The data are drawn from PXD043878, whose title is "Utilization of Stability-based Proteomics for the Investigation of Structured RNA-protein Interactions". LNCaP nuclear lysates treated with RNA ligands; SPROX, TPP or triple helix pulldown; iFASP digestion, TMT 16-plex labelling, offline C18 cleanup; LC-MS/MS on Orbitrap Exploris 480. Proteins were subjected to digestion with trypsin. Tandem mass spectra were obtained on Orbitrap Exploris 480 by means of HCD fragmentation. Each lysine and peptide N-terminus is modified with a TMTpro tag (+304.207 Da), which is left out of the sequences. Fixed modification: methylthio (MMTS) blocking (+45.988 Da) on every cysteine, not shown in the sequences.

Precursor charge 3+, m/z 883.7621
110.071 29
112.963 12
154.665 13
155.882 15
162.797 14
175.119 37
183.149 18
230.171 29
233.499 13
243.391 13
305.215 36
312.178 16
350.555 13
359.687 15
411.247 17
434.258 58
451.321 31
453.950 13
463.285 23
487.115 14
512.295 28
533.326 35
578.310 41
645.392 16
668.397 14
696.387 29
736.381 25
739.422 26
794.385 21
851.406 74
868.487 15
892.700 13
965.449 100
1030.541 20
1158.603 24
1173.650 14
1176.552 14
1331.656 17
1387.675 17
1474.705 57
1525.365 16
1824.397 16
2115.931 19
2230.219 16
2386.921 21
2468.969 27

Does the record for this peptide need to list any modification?
No, there is none to report.

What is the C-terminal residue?
Arginine (R).

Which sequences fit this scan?
GTDGTDNPLSGGDQYQNITVHR
ID confidence: 99%

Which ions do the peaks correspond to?
y1	175.119
y2	312.178
y3	411.247
y4	512.295
y6	739.422
y8	1030.541
y9	1158.603
y12	1387.675
y13	1474.705
b2	463.285
b3	578.310
b5	736.381
b6	851.406
b7	965.449
immonium H	110.071
intact tag	305.215

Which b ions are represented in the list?
b2, b3, b5, b6 and b7.

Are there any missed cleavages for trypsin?
It has none.

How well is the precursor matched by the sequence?
Since the calculated m/z is 883.7657, the error works out to -4.0 ppm.